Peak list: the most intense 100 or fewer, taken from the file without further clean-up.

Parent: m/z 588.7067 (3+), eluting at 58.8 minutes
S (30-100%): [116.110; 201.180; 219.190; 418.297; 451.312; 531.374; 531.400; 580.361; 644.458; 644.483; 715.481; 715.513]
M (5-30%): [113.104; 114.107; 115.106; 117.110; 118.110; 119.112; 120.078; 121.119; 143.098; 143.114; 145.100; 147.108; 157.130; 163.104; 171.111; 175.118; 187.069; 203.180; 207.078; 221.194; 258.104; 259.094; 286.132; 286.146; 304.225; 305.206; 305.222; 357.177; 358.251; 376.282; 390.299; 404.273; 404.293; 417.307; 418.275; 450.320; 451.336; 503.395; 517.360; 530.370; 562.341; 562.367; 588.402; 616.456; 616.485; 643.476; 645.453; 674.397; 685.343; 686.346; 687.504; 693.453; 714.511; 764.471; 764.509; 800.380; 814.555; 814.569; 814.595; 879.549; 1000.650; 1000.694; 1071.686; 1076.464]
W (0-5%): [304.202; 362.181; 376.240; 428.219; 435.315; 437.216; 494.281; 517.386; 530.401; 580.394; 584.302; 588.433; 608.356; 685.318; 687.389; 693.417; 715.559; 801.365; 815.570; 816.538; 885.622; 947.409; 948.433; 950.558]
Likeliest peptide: (itraq8)-ILLAVADALEK(itraq8) (99%)
Modified residues: an iTRAQ 8-plex tag on the N-terminus and an iTRAQ 8-plex tag on K11; Elemental formula: C67[13C]14H142N18[15N]2O22; Precursor mass error: -2.0 ppm; Cleavages seen: 10 of 10; Neutral mass: 1763.098 Da; Residues the ladder does not order: none
Fragment annotation:
reporter: 113.104
reporter: 114.107
reporter: 115.106
reporter: 116.110
reporter: 117.110
reporter: 118.110
reporter: 119.112
reporter: 121.119
int. AVAD: 357.177
a_1: 390.299
b_1: 418.297
y_1: 451.312
a_2: 503.395
b_2: 531.374
y_2-H2O: 562.341
y_2: 580.361
y_9-H2O 2+: 608.356
b_3: 644.458
a_4: 687.504
y_3: 693.453
b_4: 715.513
y_4: 764.471
b_5: 814.569
b_5 M+1: 815.570
b_6: 885.622
y_6: 950.558
b_7: 1000.650
b_8: 1071.686

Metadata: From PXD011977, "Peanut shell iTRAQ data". The sample material stems from Arachis hypogaea. The proteins were cleaved with trypsin. Data were collected on TripleTOF 5600.